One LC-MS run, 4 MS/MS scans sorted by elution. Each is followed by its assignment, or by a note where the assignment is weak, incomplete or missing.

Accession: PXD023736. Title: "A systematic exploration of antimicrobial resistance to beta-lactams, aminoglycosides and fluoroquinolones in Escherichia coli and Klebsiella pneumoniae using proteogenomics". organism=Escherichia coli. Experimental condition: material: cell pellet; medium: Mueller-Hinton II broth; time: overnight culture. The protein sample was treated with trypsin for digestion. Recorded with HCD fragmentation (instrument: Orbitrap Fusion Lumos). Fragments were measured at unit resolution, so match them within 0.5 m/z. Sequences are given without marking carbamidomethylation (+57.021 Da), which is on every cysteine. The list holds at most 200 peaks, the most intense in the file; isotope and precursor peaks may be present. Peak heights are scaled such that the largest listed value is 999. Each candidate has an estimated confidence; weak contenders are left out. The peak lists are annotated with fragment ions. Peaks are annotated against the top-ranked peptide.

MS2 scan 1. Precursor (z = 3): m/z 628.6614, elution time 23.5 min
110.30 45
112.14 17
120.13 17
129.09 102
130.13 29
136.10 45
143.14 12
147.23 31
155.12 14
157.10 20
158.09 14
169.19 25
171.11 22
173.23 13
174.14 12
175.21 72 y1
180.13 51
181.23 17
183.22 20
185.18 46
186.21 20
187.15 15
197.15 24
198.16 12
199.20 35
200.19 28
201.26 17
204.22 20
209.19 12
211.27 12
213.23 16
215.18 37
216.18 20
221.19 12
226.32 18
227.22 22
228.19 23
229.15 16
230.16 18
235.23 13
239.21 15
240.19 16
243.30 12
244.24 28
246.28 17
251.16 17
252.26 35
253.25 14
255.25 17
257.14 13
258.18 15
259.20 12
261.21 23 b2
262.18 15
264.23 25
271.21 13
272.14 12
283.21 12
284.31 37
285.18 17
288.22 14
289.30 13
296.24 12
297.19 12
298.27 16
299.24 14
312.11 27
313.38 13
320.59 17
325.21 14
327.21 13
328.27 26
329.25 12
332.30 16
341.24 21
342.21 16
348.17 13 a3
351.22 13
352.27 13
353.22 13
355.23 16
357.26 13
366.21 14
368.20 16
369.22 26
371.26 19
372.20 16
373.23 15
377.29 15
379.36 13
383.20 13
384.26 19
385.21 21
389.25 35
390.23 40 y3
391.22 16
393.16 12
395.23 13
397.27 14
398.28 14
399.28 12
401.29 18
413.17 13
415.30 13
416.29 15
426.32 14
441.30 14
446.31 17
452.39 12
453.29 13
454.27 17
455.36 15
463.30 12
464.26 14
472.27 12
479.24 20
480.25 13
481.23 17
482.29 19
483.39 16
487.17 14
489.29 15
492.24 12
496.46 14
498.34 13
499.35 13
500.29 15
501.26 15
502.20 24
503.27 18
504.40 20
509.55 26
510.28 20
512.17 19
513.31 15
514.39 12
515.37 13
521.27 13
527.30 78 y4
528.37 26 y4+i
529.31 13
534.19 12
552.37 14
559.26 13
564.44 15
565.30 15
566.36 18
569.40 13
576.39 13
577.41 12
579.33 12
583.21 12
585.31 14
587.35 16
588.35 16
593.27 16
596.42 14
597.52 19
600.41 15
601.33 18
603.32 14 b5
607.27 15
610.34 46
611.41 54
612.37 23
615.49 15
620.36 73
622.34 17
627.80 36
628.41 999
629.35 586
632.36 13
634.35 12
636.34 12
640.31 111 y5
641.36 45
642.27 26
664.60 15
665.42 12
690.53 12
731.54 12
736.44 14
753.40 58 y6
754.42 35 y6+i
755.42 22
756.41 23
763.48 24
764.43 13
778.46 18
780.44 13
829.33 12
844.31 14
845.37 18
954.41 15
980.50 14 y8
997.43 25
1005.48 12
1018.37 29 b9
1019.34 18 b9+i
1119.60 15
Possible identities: {"LM(ox)DKVEN(deam)GNIILHTNR": "80%", "LM(ox)DKVENGN(deam)IILHTNR": "10%"}
The peaks do not settle the modification site.

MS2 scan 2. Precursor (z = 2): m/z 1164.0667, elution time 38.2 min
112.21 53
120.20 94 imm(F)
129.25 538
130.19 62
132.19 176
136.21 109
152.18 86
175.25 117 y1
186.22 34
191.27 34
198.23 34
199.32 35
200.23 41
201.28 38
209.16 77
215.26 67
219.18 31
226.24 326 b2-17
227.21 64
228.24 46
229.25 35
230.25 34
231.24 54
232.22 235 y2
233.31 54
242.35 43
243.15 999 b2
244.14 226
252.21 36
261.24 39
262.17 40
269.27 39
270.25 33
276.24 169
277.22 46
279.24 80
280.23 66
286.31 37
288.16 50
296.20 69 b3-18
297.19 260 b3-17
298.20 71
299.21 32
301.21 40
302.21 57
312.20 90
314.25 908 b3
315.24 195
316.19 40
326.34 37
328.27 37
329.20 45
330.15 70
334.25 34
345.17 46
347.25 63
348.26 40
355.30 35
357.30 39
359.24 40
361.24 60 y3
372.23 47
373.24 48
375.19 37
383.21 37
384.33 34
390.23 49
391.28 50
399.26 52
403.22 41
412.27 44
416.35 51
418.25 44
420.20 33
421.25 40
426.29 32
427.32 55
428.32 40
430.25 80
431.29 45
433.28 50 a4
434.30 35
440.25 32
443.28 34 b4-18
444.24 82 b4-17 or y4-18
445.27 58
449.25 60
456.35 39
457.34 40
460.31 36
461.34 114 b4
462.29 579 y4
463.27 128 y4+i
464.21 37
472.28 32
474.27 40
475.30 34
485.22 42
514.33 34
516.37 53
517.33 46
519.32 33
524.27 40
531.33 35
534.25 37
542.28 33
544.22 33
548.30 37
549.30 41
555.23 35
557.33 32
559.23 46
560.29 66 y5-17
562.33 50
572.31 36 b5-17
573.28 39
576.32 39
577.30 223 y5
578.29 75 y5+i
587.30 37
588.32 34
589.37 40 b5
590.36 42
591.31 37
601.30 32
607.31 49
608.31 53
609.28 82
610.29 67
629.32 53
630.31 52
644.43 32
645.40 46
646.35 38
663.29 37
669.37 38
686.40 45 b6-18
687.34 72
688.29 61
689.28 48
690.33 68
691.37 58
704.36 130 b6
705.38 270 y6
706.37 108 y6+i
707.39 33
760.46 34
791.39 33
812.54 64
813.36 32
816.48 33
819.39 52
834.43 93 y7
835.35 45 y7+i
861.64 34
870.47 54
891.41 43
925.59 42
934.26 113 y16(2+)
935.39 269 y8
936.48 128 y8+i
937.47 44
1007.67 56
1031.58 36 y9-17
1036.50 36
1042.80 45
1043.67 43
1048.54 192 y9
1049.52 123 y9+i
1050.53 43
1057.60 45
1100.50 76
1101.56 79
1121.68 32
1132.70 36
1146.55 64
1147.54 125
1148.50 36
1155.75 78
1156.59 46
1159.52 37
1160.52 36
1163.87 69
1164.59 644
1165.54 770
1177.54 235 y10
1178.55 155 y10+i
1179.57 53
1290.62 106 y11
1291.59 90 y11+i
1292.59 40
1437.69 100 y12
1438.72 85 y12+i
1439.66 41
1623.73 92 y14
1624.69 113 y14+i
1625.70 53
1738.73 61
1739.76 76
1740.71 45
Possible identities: {"NQAFKN(deam)GEFIEITEKDTEGR": "98%"}
Molecular formula: C100H155N27O37; Share of listed intensity explained: 41%

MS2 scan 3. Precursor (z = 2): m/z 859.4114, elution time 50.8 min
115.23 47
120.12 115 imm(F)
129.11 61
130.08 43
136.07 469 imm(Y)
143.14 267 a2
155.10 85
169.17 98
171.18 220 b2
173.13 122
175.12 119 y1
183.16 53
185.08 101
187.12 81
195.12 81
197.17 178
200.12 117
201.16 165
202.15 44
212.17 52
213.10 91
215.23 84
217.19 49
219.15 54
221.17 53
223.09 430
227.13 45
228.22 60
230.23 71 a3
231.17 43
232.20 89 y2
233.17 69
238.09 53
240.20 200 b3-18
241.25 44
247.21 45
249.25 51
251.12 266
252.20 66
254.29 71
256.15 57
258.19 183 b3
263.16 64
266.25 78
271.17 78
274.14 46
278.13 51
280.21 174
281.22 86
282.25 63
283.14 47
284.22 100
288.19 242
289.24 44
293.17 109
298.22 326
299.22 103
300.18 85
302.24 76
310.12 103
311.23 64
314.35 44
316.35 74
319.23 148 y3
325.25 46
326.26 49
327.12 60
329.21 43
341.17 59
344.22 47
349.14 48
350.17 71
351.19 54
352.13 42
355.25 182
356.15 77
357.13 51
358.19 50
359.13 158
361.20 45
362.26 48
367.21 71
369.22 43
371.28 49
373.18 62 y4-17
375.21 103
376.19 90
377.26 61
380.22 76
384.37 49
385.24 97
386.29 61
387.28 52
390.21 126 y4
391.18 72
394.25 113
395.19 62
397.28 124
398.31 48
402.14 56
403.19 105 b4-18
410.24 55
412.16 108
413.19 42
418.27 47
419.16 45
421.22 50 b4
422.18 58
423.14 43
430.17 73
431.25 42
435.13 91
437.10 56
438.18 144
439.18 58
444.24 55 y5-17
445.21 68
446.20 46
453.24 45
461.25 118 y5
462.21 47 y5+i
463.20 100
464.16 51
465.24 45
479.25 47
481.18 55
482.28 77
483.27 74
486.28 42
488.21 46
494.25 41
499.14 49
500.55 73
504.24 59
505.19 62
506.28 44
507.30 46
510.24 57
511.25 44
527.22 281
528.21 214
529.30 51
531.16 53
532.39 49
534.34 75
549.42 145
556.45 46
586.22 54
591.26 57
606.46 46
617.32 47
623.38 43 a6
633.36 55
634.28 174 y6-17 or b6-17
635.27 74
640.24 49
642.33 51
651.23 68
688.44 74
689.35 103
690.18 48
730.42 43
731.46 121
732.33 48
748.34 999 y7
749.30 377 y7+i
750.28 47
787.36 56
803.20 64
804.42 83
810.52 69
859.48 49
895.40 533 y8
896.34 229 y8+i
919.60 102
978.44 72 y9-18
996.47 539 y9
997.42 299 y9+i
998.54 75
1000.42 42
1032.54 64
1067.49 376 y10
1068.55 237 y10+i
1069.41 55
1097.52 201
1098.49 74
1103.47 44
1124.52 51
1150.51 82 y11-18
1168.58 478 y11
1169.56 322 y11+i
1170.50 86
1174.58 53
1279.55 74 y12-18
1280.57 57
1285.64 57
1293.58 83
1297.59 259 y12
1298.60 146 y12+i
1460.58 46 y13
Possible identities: {"GISYETATFPW(kyn)AASGR": "85%", "other": "15%"}
Molecular formula: C77H112N20O25; Share of listed intensity explained: 38%

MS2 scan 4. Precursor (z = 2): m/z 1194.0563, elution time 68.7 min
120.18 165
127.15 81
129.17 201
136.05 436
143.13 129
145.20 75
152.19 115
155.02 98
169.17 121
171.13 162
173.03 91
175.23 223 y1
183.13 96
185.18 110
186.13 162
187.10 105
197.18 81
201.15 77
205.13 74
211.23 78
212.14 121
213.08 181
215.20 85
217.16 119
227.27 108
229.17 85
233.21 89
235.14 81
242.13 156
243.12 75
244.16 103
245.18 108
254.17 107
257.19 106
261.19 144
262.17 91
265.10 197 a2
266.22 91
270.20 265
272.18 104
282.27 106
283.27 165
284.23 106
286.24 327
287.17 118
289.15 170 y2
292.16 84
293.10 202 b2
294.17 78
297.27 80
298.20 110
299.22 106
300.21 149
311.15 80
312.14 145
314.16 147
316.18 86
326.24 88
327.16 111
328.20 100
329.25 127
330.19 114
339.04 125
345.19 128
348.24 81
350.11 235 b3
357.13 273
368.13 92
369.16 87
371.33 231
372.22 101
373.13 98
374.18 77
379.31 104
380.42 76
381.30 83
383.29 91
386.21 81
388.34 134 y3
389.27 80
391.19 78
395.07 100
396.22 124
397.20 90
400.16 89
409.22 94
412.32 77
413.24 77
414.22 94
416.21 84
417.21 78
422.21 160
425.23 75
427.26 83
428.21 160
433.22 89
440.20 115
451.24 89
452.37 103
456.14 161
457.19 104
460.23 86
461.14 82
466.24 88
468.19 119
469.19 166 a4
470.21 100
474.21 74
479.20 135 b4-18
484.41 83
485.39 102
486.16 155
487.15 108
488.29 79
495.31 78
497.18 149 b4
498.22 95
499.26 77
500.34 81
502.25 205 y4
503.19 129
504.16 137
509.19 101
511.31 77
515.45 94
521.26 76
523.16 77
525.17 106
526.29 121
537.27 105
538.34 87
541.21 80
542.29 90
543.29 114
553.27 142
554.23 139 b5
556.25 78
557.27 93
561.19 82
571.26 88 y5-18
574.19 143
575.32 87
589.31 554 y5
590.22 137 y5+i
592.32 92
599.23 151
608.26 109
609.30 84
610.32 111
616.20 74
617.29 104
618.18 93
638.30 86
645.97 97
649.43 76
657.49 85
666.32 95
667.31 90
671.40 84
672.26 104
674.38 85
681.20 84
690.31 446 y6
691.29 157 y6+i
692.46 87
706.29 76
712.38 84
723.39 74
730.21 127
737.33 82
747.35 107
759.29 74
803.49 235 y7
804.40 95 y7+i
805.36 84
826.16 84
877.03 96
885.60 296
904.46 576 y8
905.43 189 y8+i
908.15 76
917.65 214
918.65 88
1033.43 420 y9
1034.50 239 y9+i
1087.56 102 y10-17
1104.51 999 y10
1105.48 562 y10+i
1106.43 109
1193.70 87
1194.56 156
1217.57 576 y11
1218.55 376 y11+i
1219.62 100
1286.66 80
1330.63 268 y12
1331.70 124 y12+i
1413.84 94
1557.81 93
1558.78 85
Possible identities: {"YEGFGPN(deam)GSM(ox)IIAETLTSNVNR": "90%"}
Molecular formula: C102H159N27O37S; Share of listed intensity explained: 30%